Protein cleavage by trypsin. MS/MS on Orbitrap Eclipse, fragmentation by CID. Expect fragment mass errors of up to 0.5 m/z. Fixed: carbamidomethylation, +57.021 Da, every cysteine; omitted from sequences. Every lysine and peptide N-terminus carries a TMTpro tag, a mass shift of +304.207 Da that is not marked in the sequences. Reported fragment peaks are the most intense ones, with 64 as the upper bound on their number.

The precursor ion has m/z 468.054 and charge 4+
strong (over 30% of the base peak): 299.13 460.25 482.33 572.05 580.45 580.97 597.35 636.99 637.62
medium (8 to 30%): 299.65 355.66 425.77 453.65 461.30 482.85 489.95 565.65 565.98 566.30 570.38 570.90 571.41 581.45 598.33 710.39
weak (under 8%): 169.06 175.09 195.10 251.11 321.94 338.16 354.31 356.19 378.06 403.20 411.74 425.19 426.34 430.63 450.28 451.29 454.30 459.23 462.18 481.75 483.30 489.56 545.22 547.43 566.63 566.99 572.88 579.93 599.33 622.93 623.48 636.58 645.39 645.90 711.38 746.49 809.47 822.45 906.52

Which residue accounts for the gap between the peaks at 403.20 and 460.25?
The spacing comes out at 57.05. That corresponds to glycine (G), residue mass 57.02.

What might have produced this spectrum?
LKLPVLHGIDR
Est. probability: 0.99
Next best: nothing close

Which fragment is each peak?
y(1) +R at 175.09 | y(3) +ID at 403.20 | y(4) +G at 460.25 | y(5) +H at 597.35 | y(5) 2+ at 299.13 | y(6) +L at 710.39 | y(6) 2+ at 355.66 | y(7) +V at 809.47 | y(8) +P at 906.52 | y(8) 2+ at 453.65 | b(2) 2+ +LK at 425.77 | b(3) 2+ +L at 482.33 | b(5) 2+ +PV at 580.45 | b(6) 2+ +L at 636.99 | b(8) 3+ +HG at 489.95 | b(10) 3+ +ID at 565.98 | b(5)-H2O 2+ at 571.41 | y(4) M+1 at 461.30 | y(5) M+1 at 598.33 | y(6) M+1 at 711.38

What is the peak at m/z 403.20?
For m/z 403.20, the assignment is y(3): the last 3 residues (IDR), charge 1+.

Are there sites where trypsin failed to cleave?
1; cleavage was missed after K2.

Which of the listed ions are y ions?
y1, y3, y4, y5, y6, y7 and y8.

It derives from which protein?
N-acylneuraminate cytidylyltransferase (KY5_4997, A0A291QF02), residues 346 to 356.